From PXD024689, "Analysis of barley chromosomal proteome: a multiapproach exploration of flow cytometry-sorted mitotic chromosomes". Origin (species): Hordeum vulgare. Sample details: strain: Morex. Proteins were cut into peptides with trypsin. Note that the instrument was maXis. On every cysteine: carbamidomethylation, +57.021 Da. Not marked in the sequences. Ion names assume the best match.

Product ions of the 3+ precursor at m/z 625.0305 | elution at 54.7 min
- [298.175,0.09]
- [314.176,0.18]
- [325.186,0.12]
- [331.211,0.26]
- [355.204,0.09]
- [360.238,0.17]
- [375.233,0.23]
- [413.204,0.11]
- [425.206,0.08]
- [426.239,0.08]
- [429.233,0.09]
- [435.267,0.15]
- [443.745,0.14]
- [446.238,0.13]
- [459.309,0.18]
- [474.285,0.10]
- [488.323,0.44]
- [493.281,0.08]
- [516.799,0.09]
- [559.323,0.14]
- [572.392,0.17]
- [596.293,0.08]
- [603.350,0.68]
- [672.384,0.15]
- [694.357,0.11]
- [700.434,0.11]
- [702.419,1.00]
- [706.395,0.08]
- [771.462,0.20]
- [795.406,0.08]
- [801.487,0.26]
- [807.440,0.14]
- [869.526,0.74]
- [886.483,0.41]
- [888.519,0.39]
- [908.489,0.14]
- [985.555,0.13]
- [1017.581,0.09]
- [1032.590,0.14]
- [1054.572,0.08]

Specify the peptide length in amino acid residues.
17 amino acid residues.

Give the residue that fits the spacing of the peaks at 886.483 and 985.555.
The gap is 99.072, which matches valine (V), residue mass 99.068.

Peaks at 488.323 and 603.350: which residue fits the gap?
Between the peaks lies a gap of 115.027, matching aspartate (D), for which the residue mass is 115.027.

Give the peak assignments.
y3	375.233
y4	488.323
y5	603.350
y6	702.419
y7	801.487
y8	888.519
b4	474.285
b6	672.384
b7	771.462
b8	886.483
b8²⁺	443.745
b9	985.555
b9²⁺	493.281
b10-H2O	1054.572
internal VPT	298.175
internal VDV	314.176
internal PTVD	413.204

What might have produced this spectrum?
AFRVPTVDVSVVDLTVR
Reliability: 0.99
Lower-ranked matches: none found

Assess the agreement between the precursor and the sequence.
Using the theoretical m/z of 625.0229, one obtains an error of +12.1 ppm.

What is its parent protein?
Glyceraldehyde-3-phosphate dehydrogenase 2, cytosolic (GAPC, P08477), residues 202 to 218.

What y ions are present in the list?
y3, y4, y5, y6, y7 and y8.

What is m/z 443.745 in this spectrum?
At m/z 443.745 the ion is b8²⁺, which denotes the first 8 residues (AFRVPTVD), charge 2+.